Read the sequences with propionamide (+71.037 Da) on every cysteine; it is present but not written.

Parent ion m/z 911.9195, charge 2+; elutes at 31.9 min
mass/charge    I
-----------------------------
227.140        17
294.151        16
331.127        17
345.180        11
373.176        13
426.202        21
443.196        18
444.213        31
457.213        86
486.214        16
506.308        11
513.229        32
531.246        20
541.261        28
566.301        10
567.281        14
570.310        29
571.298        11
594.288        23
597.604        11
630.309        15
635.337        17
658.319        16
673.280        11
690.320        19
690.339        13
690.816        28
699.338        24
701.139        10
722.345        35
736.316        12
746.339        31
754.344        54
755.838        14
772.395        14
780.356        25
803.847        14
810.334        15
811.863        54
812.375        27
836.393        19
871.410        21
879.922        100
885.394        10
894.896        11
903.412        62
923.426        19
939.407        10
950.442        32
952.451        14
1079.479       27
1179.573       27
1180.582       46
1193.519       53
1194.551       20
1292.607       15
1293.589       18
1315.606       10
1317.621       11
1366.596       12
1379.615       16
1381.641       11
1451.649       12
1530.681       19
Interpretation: SLDGASVNENHEIYM[+15.9949]K, 99%
Chemical formula: C76H119N21O29S
Theoretical neutral mass: 1821.8203 Da
Precursor mass error: +2.3 ppm
Share of listed intensity explained: 57%
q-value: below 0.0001
Neutral mass: 1821.824 Da
Ion assignments:
  294.15 y(2)
  457.21 y(3)
  699.34 y(5)
  836.39 y(6)
  950.44 y(7)
  1079.48 y(8)
  1193.52 y(9)
  1292.61 y(10)
  1379.62 y(11)
  690.32 y(11)^2
  754.34 y(13)^2
  811.86 y(14)^2
  373.18 b(4)
  444.21 b(5)
  531.25 b(6)
  630.31 b(7)
  1366.60 b(13)
  635.34 y(5)-CH4SO
  658.32 y(11)-CH4SO^2
  722.35 y(13)-CH4SO^2
  426.20 b(5)-H2O
  513.23 b(6)-H2O
  345.18 a(4)
  879.92 prec-CH4SO^2
  903.41 prec-NH3^2
  331.13 DGAS internal
  690.82 y(11)^2+i

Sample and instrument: Taxonomy: Homo sapiens. Recorded for this sample: material: cerebral cortex; clinical group: Alzheimer disease; extract: sarkosyl-insoluble fraction. The digesting enzyme was trypsin. MS instrument: timsTOF Pro.